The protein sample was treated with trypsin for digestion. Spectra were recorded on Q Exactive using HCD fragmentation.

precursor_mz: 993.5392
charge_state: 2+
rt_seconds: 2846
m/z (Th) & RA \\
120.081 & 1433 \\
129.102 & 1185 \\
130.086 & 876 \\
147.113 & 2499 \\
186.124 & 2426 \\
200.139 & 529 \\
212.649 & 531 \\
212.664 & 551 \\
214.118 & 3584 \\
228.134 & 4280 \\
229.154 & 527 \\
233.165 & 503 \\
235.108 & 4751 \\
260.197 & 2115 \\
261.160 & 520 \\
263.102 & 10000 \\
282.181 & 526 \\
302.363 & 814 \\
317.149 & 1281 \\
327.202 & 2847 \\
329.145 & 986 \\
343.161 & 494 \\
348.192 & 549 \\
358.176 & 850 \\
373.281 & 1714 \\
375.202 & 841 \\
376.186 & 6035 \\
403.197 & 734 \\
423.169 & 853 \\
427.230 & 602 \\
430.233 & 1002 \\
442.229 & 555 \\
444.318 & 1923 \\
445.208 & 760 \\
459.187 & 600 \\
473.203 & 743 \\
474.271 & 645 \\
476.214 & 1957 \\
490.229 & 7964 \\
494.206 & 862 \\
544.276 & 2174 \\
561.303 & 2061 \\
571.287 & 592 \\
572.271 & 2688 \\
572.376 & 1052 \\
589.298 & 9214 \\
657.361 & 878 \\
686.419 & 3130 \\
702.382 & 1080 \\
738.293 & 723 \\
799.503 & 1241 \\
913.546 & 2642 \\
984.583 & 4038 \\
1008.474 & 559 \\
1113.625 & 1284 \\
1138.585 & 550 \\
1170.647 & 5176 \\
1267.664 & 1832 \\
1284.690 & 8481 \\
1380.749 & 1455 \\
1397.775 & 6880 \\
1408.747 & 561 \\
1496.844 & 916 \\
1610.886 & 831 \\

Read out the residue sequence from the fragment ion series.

Neutral mass 1985.064 Da (precursor m/z 993.5392, 2+).

y series from the C-terminal end, starting value H2O + H+ (19.018):
y1 147.113: +128.095 = K
y2 260.197: +113.084 = L/I
y3 373.281: +113.084 = L/I
y4 444.318: +71.037 = A
y5 572.376: +128.058 = Q
y6 686.419: +114.043 = N
y7 799.503: +113.084 = L/I
y8 913.546: +114.043 = N
y9 984.583: +71.037 = A
y10 1113.625: +129.042 = E
y11 1170.647: +57.022 = G
y12 1284.690: +114.043 = N
y13 1397.775: +113.085 = L/I
y14 1496.844: +99.069 = V
y15 1610.886: +114.042 = N
Difference between MH+ and the last y ion: 375.19 = an unresolved gap

The b ions, taken from the N-terminus, build up from a proton (1.007):
b2 263.102: +262.095 = a gap (could be D + F, or M + M, in either order)
b3 376.186: +113.084 = L/I
b4 490.229: +114.043 = N
b5 589.298: +99.069 = V
b6 702.382: +113.084 = L/I

Reading, N- to C-terminus: <262.095>LNVLNGEANLNQALLK (unresolved stretches are given as masses). Leu and Ile weigh the same, so both are written L.

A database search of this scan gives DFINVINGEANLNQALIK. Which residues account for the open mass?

- DF: calculated 262.095, observed 262.095
The peptide's calculated mass is 1985.058 Da.

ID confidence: 0.99
Assignments:
  120.08 Imm-F
  129.10 y1-18
  130.09 y1-17
  147.11 y1
  186.12 internal-NV-28
  200.14 internal-IN-28
  214.12 internal-NV
  228.13 internal-IN
  233.17 internal-FI-28
  235.11 a2
  260.20 y2
  261.16 internal-FI
  263.10 b2
  327.20 internal-INV
  348.19 a3
  358.18 b3-18
  373.28 y3
  375.20 internal-FIN
  376.19 b3
  427.23 internal-LNQA
  444.32 y4
  473.20 b4-17
  474.27 internal-FINV
  490.23 b4
  561.30 a5
  571.29 b5-18
  572.27 b5-17
  572.38 y5
  589.30 b5
  686.42 y6
  702.38 b6
  799.50 y7
  913.55 y8
  984.58 y9
  1113.63 y10
  1170.65 y11
  1267.66 y12-17
  1284.69 y12
  1380.75 y13-17
  1397.78 y13
  1496.84 y14
  1610.89 y15